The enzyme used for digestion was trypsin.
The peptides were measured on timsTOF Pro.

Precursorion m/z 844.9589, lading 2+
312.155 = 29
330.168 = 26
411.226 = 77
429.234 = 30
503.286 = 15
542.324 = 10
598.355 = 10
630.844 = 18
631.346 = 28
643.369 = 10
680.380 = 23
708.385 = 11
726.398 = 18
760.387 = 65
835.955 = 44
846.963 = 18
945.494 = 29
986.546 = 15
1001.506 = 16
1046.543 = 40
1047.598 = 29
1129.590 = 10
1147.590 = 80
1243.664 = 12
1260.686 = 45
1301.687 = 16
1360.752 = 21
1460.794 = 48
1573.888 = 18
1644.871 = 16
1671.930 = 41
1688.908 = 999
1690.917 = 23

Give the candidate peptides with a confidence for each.
DLTVLTTK[Carbamidomethyl]GAENLEK
Confidence: probable

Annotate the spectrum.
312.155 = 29 b3-H2O
330.168 = 26 b3
411.226 = 77 b4-H2O
429.234 = 30 b4
503.286 = 15 y4
542.324 = 10 b5
598.355 = 10 none
630.844 = 18 y11 2+
631.346 = 28 y11 2+ iso1
643.369 = 10 b6
680.380 = 23 y12 2+
708.385 = 11 none
726.398 = 18 b7-H2O
760.387 = 65 y7
835.955 = 44 prec-H2O 2+
846.963 = 18 none
945.494 = 29 y8
986.546 = 15 b9
1001.506 = 16 none
1046.543 = 40 y9
1047.598 = 29 none
1129.590 = 10 y10-H2O
1147.590 = 80 y10
1243.664 = 12 y11-NH3
1260.686 = 45 y11
1301.687 = 16 none
1360.752 = 21 none
1460.794 = 48 y13
1573.888 = 18 y14
1644.871 = 16 none
1671.930 = 41 none
1688.908 = 999 prec
1690.917 = 23 none

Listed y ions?
y4, y7, y8, y9, y10, y11, y12, y13 and y14.

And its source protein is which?
Chemotaxis protein MotB (SAMN05444388_11065, A0A1M5SNU0), residues 74 to 88; number of other genes with the same peptide: 1.

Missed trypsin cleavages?
None present.

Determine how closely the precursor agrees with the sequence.
Calculation gives m/z 844.9569, hence an error of +2.4 ppm.